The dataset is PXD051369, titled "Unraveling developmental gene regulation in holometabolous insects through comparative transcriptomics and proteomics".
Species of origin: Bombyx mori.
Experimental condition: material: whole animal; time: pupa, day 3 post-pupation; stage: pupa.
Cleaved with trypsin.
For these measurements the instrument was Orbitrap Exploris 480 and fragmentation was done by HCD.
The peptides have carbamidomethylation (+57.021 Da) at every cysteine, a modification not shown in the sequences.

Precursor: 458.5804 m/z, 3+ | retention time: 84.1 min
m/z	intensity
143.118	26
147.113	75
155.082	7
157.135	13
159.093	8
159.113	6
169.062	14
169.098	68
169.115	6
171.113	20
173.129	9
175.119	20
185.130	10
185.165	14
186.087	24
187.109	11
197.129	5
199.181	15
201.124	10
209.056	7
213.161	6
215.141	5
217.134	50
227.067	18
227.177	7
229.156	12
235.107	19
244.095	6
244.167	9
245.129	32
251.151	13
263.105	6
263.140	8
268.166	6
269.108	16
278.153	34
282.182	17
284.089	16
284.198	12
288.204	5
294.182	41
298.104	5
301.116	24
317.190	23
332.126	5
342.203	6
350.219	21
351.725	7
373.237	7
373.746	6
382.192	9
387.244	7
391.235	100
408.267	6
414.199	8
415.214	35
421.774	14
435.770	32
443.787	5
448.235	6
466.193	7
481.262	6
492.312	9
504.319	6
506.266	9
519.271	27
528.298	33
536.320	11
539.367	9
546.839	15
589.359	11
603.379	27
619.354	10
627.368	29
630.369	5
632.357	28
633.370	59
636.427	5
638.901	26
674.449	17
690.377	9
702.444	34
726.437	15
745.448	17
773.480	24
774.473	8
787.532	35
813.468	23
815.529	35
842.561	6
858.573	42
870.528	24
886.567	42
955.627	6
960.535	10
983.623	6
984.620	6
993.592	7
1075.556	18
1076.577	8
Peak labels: [(143.12, "a2"), (147.11, "y1"), (171.11, "b2"), (278.15, "y2"), (414.20, "b4"), (415.21, "y3"), (528.30, "y4"), (627.37, "y5"), (726.44, "y6"), (813.47, "y7"), (960.54, "y8"), (1075.56, "y9")]
Possible peptides:
1) IGQDFSVVLHMK (0.99)
Chemical formula: C62H100N16O17S
Theoretical neutral mass: 1372.7173 Da
Error: +1.5 ppm
Matched intensity: 19%
Backbone bonds with an ion: 10 of 11
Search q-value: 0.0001
Measured neutral mass: 1372.719 Da
Order taken from the database: I1-G2